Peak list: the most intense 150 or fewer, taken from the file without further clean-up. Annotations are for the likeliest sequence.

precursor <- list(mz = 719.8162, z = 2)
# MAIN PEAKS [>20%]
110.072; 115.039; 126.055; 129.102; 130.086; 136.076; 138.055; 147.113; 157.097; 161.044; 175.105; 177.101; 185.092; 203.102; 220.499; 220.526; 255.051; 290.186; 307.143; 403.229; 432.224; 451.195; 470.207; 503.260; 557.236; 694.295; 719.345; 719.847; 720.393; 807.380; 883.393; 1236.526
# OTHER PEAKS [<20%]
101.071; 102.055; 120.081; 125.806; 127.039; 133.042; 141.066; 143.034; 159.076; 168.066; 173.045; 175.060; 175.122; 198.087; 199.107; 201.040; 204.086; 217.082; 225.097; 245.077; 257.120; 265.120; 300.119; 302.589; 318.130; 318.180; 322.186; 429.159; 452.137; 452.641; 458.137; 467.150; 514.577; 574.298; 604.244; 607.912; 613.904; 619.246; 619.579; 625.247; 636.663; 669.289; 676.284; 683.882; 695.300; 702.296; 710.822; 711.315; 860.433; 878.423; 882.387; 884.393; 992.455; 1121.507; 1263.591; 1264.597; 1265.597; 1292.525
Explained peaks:
m/z 102.055: immonium E
m/z 110.072: immonium H
m/z 129.102: y1-H2O
m/z 130.086: y1-NH3
m/z 133.042: immonium C(cam)
m/z 136.076: immonium Y
m/z 147.113: y1
m/z 175.105: a2
m/z 185.092: b2-H2O
m/z 203.102: b2
m/z 300.119: b3-H2O
m/z 307.143: y2
m/z 318.130: b3
m/z 322.186: internal AIH
m/z 429.159: b4-H2O
m/z 470.207: y3
m/z 557.236: y4
m/z 669.289: y11++
m/z 676.284: y5-H2O
m/z 694.295: y5
m/z 695.300: y5 isotope
m/z 710.822: parent-H2O++
m/z 711.315: parent-NH3++
m/z 807.380: y6
m/z 878.423: y7
m/z 882.387: b8
m/z 992.455: y8
m/z 1121.507: y9
m/z 1236.526: y10
m/z 1292.525: b11
Putative peptide: TTDENAIHSYC(+57.02)K, 99%
Chemical formula: C59H91N17O23S
Calculated monoisotopic mass: 1437.6194 Da
Precursor mass error: -1.1 ppm
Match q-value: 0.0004
Protein match: Proline--tRNA ligase (proRS, Q8I5R7)
Taxon: Plasmodium falciparum
Neutral mass: 1437.618 Da

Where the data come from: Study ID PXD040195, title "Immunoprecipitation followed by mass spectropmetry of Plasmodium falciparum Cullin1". The sample analysed here came from Plasmodium falciparum 3D7. The sample: material: parasite lysate (asexual erythrocytic stages); genotype: PfCullin-1 GFP knock-in; treatment: GFP-Trap immunoprecipitation; time: asynchronous culture; medium: RPMI 1640-albumax with human erythrocytes; extract: GFP-Trap eluate, in-gel tryptic digest. Peptides were generated by digestion with trypsin. Tandem mass spectra were obtained on Q Exactive HF by means of HCD fragmentation.